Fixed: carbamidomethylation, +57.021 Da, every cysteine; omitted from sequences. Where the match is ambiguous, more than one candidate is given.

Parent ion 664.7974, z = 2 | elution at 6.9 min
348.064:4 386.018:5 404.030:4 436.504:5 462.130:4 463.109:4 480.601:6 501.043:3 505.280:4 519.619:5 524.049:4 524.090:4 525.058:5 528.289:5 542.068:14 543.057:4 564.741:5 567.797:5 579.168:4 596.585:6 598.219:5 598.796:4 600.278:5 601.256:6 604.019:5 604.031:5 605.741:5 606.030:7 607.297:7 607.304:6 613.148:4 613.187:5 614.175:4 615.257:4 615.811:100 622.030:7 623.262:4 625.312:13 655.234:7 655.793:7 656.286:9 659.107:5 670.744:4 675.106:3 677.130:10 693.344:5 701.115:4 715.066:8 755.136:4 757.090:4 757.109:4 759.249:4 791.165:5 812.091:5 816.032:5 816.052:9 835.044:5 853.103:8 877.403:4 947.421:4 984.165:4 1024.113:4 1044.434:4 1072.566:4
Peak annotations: 877.403 -> y8; 623.262 -> b5; 615.811 -> parent-H3PO4²⁺; 655.793 -> parent-H2O²⁺; 656.286 -> parent-NH3²⁺
Call: KRS(+79.97)GNSDSIER
Probability: 55%

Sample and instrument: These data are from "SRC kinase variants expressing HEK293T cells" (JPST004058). The sample was prepared from Homo sapiens. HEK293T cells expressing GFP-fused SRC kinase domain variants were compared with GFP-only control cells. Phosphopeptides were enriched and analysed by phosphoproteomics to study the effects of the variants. Recorded for this sample: strain: HEK293T; material: cell lysate; extract: TiO2 phosphopeptide enrichment. Digestion protease: trypsin.